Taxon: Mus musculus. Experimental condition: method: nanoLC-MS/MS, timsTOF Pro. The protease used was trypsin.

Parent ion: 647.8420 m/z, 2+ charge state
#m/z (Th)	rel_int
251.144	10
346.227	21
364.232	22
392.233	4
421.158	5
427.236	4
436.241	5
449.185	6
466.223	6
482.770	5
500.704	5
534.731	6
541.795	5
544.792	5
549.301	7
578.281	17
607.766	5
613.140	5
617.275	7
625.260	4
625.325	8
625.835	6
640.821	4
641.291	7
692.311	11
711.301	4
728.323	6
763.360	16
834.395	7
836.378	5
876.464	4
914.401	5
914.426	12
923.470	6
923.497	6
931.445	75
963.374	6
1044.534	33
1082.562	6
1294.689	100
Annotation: b3-H2O (346.23); b3 (364.23); y9++ (466.22); y5 (578.28); y6 (692.31); y7 (763.36); y8 (834.40); y9-NH3 (914.43); y9 (931.45); y10 (1044.53)
Plausible peptides:
1. HLIPAANTGE(+57.02)SK (confidence 70%)